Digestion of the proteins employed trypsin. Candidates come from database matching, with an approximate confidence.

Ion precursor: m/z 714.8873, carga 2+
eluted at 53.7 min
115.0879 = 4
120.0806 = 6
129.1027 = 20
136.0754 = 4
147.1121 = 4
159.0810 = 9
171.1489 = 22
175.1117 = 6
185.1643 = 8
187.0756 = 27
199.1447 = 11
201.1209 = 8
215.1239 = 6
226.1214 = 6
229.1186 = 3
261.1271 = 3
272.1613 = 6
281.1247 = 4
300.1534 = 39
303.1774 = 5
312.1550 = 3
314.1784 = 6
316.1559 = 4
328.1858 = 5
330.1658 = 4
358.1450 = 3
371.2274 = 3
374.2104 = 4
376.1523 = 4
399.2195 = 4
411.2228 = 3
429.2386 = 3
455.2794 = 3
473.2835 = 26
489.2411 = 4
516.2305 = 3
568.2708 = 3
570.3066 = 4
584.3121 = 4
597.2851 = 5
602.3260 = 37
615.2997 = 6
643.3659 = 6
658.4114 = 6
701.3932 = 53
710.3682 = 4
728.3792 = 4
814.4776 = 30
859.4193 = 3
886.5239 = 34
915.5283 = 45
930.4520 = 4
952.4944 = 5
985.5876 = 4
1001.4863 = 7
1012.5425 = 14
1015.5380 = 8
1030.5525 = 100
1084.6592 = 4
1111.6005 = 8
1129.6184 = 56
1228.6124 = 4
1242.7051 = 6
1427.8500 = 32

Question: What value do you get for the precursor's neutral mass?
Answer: Applying (m/z − 1.00728) × 2 yields 1427.760 Da.

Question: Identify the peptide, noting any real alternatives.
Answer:
1) GEIVDTLVEGLQR: 99%

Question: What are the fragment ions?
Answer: 229.1186 [VE internal], 272.1613 [a3+], 300.1534 [b3+], 303.1774 [y2+], 312.1550 [DTL-H2O internal], 328.1858 [IVD internal], 330.1658 [DTL internal], 371.2274 [a4+], 399.2195 [b4+], 473.2835 [y4+], 584.3121 [y5-H2O+], 597.2851 [b6-H2O+], 602.3260 [y5+], 615.2997 [b6+], 701.3932 [y6+], 710.3682 [b7-H2O+], 728.3792 [b7+], 814.4776 [y7+], 915.5283 [y8+], 1012.5425 [y9-H2O+], 1030.5525 [y9+], 1111.6005 [y10-H2O+], 1129.6184 [y10+], 1242.7051 [y11+]

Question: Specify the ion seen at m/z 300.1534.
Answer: m/z: 300.1534 | Ion: b3+ | Description: the first 3 residues (GEI), charge 1+

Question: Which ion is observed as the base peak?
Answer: Identity of m/z 1030.5525: y9+ - the last 9 residues (DTLVEGLQR), charge 1+.

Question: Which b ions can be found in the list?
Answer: b3, b4, b6 and b7.

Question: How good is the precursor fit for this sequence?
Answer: Computed m/z 714.8883, giving -1.4 ppm error.